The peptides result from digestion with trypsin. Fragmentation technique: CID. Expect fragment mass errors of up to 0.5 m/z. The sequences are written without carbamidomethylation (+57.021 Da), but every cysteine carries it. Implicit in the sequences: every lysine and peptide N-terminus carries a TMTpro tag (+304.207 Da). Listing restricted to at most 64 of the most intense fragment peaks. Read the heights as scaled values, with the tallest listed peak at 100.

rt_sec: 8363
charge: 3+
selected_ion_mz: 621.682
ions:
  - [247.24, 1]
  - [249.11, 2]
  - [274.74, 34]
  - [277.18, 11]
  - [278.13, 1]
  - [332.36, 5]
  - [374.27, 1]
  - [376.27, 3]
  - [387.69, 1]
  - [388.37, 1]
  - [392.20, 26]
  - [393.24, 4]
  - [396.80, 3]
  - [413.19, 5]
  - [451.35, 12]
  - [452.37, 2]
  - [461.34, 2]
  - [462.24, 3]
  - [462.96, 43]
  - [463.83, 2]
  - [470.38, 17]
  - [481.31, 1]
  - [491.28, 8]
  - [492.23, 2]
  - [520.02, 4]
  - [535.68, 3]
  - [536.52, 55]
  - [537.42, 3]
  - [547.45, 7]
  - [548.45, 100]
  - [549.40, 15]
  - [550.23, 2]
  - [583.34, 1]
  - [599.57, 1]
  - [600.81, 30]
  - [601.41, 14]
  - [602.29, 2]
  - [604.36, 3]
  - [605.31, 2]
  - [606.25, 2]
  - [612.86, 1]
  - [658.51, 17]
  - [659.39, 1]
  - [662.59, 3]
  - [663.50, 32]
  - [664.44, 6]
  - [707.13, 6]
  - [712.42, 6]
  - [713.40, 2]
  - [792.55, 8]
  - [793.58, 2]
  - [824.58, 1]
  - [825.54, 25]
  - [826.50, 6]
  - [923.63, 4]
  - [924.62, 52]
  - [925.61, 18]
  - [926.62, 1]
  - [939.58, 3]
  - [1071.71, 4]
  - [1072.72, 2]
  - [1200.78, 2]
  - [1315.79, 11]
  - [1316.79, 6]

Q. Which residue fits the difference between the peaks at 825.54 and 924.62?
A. The step is 99.08; valine (V) has residue mass 99.07 and matches it.

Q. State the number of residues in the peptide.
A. 10 residues long.

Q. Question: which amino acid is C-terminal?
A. The residue is lysine (K).

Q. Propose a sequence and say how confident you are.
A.
- MFEIVFEDPK 99%

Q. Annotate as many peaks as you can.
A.
mz,ion
548.45,y2
536.52,b6++
924.62,b5
462.96,b5++
274.74,y2++
663.50,y3
600.81,b7++
825.54,b4
925.61,b5 iso1
658.51,b8++
470.38,y5++
549.40,y2 iso1
451.35,y1
1315.79,b8
792.55,y4
707.13,b9++
664.44,y3 iso1
1316.79,b8 iso1
826.50,b4 iso1
712.42,b3
332.36,y3++
520.02,y6++
1071.71,b6
939.58,y5
396.80,y4++
461.34,y5-H2O++
793.58,y4 iso1
452.37,y1 iso1
713.40,b3 iso1
1072.72,b6 iso1

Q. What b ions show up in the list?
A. b3, b4, b5, b6, b7, b8 and b9.